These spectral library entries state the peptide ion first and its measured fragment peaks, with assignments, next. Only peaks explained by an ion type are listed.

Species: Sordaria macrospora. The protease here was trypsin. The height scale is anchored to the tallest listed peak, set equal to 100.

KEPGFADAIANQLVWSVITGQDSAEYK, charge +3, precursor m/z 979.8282
[213.159, 3] [internal-LV]
[240.134, 12] [b2-H2O]
[243.108, 4] [internal-NQ]
[286.155, 4] [internal-VW]
[310.176, 18] [y2]
[314.147, 6] [internal-ANQ]
[355.175, 13] [internal-VWS-H2O]
[373.187, 9] [internal-VWS]
[421.208, 4] [y3-H2O]
[439.219, 7] [y3]
[488.215, 10] [internal-PGFAD]
[510.256, 10] [y4]
[597.287, 19] [y5]
[712.318, 11] [y6]
[745.350, 5] [b7]
[816.383, 14] [b8]
[840.364, 10] [y7]
[855.426, 6] [b16-H2O 2+]
[864.436, 4] [b16 2+]
[897.395, 94] [y8]
[929.477, 19] [b9]
[998.448, 100] [y9]
[1000.491, 17] [b10]
[1111.526, 94] [y10]
[1210.594, 35] [y11]
[1242.598, 29] [b12]
[1297.618, 49] [y12]
[1355.678, 29] [b13]
[1454.758, 37] [b14]
[1483.716, 37] [y13]
[1582.765, 5] [y14]
[1583.758, 7] [y14 isotope]
Reliability: 0.99

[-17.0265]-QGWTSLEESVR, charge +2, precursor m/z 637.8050
[158.092, 2] [y1-NH3]
[159.091, 31] [Imm-W]
[161.092, 3] [internal-TS-CO]
[169.060, 2] [b2]
[171.076, 12] [internal-TS-H2O]
[173.128, 3] [internal-SL-CO]
[175.119, 19] [y1]
[189.086, 3] [internal-TS]
[201.123, 2] [internal-SL]
[243.135, 1] [internal-LE]
[244.107, 1] [internal-GW]
[259.091, 1] [internal-EE]
[260.139, 8] [internal-WT-CO]
[274.187, 7] [y2]
[288.134, 2] [internal-WT]
[330.167, 1] [internal-SLE]
[337.128, 4] [b3-H2O]
[344.192, 1] [y3-NH3]
[355.139, 24] [b3]
[361.219, 24] [y3]
[428.191, 4] [a4]
[438.176, 9] [b4-H2O]
[456.186, 18] [b4]
[472.248, 3] [y4-H2O]
[490.261, 33] [y4]
[525.208, 17] [b5-H2O]
[601.291, 6] [y5-H2O]
[619.303, 73] [y5]
[714.377, 1] [y6-H2O]
[732.388, 63] [y6]
[801.408, 9] [y7-H2O]
[819.419, 100] [y7]
[902.450, 1] [y8-H2O]
[920.468, 20] [y8]
Reliability: 0.99

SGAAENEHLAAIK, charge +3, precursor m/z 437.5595
[102.055, 17] [Imm-E]
[110.072, 28] [Imm-H]
[115.086, 23] [internal-AA-CO]
[117.066, 53] [a2]
[129.066, 12] [internal-GA]
[129.102, 100] [y1-H2O]
[130.086, 43] [y1-NH3]
[143.081, 22] [internal-AA]
[145.060, 96] [b2]
[147.113, 63] [y1]
[173.091, 13] [internal-AE-CO]
[201.087, 11] [internal-AE]
[216.097, 32] [b3]
[244.092, 8] [internal-EN]
[260.197, 19] [y2]
[287.136, 4] [b4]
[315.128, 5] [internal-AEN]
[331.235, 8] [y3]
[402.270, 24] [y4]
[448.249, 8] [y8 2+]
[512.776, 12] [y9 2+]
[515.354, 14] [y5]
[548.293, 42] [y10 2+]
[583.808, 17] [y11 2+]
[652.413, 25] [y6]
[781.453, 14] [y7]
[895.502, 39] [y8]
[1006.519, 46] [y9-H2O]
[1024.530, 6] [y9]
Reliability: 0.90